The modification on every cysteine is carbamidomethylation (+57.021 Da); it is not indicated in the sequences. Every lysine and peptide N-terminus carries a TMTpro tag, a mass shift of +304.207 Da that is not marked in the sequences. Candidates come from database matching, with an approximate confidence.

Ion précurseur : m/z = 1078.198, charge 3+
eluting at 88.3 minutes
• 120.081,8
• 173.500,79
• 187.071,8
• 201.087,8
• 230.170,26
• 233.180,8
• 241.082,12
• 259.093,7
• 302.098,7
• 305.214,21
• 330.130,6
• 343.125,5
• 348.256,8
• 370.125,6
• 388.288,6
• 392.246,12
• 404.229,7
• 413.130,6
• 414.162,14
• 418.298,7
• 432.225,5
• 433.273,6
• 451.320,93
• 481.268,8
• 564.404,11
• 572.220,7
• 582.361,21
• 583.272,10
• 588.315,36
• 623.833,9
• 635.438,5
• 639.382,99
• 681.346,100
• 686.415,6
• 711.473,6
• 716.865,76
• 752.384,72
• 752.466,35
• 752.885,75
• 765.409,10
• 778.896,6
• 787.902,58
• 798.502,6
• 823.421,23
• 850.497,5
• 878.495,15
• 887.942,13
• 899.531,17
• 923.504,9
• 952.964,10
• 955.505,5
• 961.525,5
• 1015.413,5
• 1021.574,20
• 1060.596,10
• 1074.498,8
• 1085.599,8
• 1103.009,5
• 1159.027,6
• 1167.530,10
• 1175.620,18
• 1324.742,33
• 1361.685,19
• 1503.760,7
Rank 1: LREEEVDADAAAAEEEDGEFLGMK (almost certain, 99%)
Modifications: only the fixed ones | Theoretical neutral mass: 3231.5738 Da | Intensity explained: 73% | Bonds covered: 18 of 23 | Protein match: Protein YIPF3 (Yipf3, Q6TUD4) | Protein positions: 57-80 | Precursor neutral mass: 3231.572 Da | Residues the ladder does not order: R2-E5, E15-D17
Peaks accounted for: 451.32: y1, 582.36: y2, 639.38: y3, 752.47: y4, 899.53: y5, 1085.60: y7, 418.30: b1, 961.53: b5, 481.27: b5++, 1060.60: b6, 1175.62: b7, 588.32: b7++, 623.83: b8++, 1361.69: b9, 681.35: b9++, 716.87: b10++, 1503.76: b11, 752.38: b11++, 787.90: b12++, 823.42: b13++, 887.94: b14++, 1074.50: b17++, 1103.01: b18++, 1167.53: b19++, 686.42: b3-NH3, 778.90: b12-H2O++, 1159.03: b19-NH3++, 187.07: int. DA, 201.09: int. AE, 241.08: int. EE-H2O, 259.09: int. EE, 302.10: int. DAD, 330.13: int. AEE, 120.08: immonium F, 305.21: whole tag, 752.89: b11++ isotope

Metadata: Organism of origin: Rattus norvegicus. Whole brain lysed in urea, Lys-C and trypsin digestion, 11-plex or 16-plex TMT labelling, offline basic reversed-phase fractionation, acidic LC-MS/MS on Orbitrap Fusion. Sample details: material: whole brain. Digested with trypsin. MS2 spectra: HCD, acquired on Orbitrap Fusion.